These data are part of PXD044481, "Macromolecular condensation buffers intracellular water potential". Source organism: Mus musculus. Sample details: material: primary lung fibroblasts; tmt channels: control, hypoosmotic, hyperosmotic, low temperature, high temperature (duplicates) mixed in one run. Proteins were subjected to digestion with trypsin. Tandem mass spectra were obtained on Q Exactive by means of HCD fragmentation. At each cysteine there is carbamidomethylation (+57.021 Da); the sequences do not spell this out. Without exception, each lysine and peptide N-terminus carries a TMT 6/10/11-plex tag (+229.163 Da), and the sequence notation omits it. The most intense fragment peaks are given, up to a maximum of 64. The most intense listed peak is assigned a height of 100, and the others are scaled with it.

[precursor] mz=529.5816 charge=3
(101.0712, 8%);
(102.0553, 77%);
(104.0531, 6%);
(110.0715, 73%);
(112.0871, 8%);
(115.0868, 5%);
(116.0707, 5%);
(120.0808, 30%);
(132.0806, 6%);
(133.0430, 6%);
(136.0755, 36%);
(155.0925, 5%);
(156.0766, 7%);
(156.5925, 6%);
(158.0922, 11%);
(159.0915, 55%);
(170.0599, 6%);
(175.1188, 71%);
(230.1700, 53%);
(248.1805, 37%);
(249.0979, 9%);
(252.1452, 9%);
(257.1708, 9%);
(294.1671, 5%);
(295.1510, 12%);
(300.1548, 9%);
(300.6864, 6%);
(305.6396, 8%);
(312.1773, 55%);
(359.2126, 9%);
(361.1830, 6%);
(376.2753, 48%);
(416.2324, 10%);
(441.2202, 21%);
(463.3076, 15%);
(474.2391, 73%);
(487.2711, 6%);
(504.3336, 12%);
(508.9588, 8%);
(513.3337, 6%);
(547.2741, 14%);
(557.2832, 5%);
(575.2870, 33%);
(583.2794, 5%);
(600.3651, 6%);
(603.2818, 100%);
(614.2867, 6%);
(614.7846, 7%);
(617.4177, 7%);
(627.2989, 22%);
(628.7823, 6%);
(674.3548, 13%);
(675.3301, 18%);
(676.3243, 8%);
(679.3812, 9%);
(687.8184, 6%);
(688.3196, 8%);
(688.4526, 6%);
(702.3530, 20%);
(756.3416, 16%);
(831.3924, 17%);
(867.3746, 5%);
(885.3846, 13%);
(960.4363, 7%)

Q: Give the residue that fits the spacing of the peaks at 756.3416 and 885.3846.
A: Observed 129.0430, residue mass 129.0426, matched to glutamate (E).

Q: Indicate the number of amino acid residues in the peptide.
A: Peptide length = 10 residues.

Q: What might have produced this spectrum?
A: EDEVEEWQ[Deamidated]HR
Confidence: confident, 99%

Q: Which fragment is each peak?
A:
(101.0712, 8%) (unknown);
(102.0553, 77%) (imm. E);
(104.0531, 6%) (unknown);
(110.0715, 73%) (imm. H);
(112.0871, 8%) (imm. R-NH3);
(115.0868, 5%) (unknown);
(116.0707, 5%) (unknown);
(120.0808, 30%) (unknown);
(132.0806, 6%) (unknown);
(133.0430, 6%) (unknown);
(136.0755, 36%) (unknown);
(155.0925, 5%) (unknown);
(156.0766, 7%) (unknown);
(156.5925, 6%) (y2++);
(158.0922, 11%) (y1-NH3);
(159.0915, 55%) (imm. W);
(170.0599, 6%) (unknown);
(175.1188, 71%) (y1);
(230.1700, 53%) (cleaved tag);
(248.1805, 37%) (unknown);
(249.0979, 9%) (unknown);
(252.1452, 9%) (unknown);
(257.1708, 9%) (unknown);
(294.1671, 5%) (y2-H2O);
(295.1510, 12%) (y2-NH3);
(300.1548, 9%) (unknown);
(300.6864, 6%) (unknown);
(305.6396, 8%) (y4-NH3++);
(312.1773, 55%) (y2);
(359.2126, 9%) (b1);
(361.1830, 6%) (unknown);
(376.2753, 48%) (unknown);
(416.2324, 10%) (unknown);
(441.2202, 21%) (y3);
(463.3076, 15%) (unknown);
(474.2391, 73%) (b2);
(487.2711, 6%) (unknown);
(504.3336, 12%) (unknown);
(508.9588, 8%) (unknown);
(513.3337, 6%) (unknown);
(547.2741, 14%) (unknown);
(557.2832, 5%) (unknown);
(575.2870, 33%) (a3);
(583.2794, 5%) (unknown);
(600.3651, 6%) (unknown);
(603.2818, 100%) (b3);
(614.2867, 6%) (unknown);
(614.7846, 7%) (unknown);
(617.4177, 7%) (unknown);
(627.2989, 22%) (y4);
(628.7823, 6%) (unknown);
(674.3548, 13%) (a4);
(675.3301, 18%) (unknown);
(676.3243, 8%) (unknown);
(679.3812, 9%) (unknown);
(687.8184, 6%) (unknown);
(688.3196, 8%) (unknown);
(688.4526, 6%) (unknown);
(702.3530, 20%) (b4);
(756.3416, 16%) (y5);
(831.3924, 17%) (b5);
(867.3746, 5%) (y6-H2O);
(885.3846, 13%) (y6);
(960.4363, 7%) (b6)